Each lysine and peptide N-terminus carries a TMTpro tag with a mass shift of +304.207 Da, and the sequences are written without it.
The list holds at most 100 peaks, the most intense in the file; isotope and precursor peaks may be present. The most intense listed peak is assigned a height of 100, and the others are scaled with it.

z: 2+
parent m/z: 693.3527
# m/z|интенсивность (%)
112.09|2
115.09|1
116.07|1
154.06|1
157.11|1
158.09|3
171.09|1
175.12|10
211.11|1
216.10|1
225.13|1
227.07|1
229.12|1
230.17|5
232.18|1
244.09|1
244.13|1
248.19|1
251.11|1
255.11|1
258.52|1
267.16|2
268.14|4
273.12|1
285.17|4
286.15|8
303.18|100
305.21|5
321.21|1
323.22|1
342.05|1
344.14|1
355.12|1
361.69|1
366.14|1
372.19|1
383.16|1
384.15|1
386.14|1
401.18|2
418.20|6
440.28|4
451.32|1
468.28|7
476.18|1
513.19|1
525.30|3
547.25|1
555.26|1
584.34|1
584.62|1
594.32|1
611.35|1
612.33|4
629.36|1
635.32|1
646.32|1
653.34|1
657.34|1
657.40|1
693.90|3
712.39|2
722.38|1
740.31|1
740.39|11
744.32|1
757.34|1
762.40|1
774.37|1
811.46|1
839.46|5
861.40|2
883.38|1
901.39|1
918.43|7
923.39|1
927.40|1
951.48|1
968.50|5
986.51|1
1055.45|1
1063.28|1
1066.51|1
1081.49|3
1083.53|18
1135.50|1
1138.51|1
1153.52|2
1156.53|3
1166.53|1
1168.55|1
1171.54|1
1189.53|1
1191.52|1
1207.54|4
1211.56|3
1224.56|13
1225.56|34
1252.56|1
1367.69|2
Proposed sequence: YGSQVEDQR
Certainty: high, 99%
PTMs: only the fixed ones; Intensity explained: 67%; Measured neutral mass: 1384.691 Da; Order not shown by the fragments: none
Interpreted peaks:
175.12 y1+
303.18 y2+
418.20 y3+
547.25 y4+
646.32 y5+
774.37 y6+
861.40 y7+
918.43 y8+
468.28 b1+
525.30 b2+
612.33 b3+
740.39 b4+
839.46 b5+
968.50 b6+
1083.53 b7+
157.11 y1-H2O+
158.09 y1-NH3+
285.17 y2-H2O+
286.15 y2-NH3+
401.18 y3-NH3+
757.34 y6-NH3+
901.39 y8-NH3+
594.32 b3-H2O+
722.38 b4-H2O+
951.48 b6-NH3+
440.28 a1+
584.34 a3+
712.39 a4+
811.46 a5+
211.11 internal VE-H2O
216.10 internal SQ
229.12 internal VE
244.09 internal DQ
255.11 internal GSQ-H2O
273.12 internal GSQ
344.14 internal VED
372.19 internal GSQV
112.09 immonium R-NH3
305.21 cleaved tag

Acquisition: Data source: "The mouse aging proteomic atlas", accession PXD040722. Source species: Mus musculus. Peptides were produced with trypsin as the protease. Acquired on Orbitrap Fusion Lumos.